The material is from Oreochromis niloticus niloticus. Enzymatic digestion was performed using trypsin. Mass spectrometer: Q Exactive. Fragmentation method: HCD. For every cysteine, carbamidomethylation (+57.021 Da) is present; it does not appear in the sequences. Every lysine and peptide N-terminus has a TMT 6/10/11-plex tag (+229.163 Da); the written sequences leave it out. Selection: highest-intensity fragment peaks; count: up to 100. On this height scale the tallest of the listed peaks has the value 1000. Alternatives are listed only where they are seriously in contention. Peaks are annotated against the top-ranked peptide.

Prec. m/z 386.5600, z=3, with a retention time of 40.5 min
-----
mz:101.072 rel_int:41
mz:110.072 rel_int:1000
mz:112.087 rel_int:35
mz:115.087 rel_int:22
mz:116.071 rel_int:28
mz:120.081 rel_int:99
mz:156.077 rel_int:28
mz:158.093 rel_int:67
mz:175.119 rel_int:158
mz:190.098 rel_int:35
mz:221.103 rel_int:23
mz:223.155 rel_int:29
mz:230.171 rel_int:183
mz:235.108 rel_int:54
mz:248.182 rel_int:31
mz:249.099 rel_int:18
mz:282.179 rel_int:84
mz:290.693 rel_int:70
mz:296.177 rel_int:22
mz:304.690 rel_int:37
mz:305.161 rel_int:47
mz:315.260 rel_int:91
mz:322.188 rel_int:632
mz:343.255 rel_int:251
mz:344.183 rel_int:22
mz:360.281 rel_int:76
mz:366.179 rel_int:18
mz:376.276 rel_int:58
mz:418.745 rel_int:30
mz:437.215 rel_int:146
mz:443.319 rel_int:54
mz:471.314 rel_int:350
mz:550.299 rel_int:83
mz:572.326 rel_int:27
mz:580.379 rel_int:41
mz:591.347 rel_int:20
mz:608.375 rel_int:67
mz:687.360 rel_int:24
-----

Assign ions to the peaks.
Q immonium (101.07) | H immonium (110.07) | R-NH3 immonium (112.09) | F immonium (120.08) | y1-NH3 (158.09) | y1 (175.12) | whole tag (230.17) | b3-NH3 2+ (296.18) | b3 2+ (304.69) | y2-NH3 (305.16) | a1 (315.26) | y2 (322.19) | b1 (343.26) | y5 2+ (344.18) | int HID (366.18) | b5 2+ (418.75) | y3 (437.22) | a2 (443.32) | b2 (471.31) | y4 (550.30) | a3 (580.38) | b3-NH3 (591.35) | b3 (608.38) | y5 (687.36)

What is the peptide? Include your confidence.
#1 LQHIDFR: confident

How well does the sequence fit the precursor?
Since the calculated m/z is 386.5591, the error works out to +2.2 ppm.

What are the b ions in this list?
b1, b2, b3 and b5.

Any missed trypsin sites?
Missed cleavages: none.

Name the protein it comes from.
Small nuclear ribonucleoprotein-associated protein (SNRPB, A0A669D9S0), residues 26 to 32.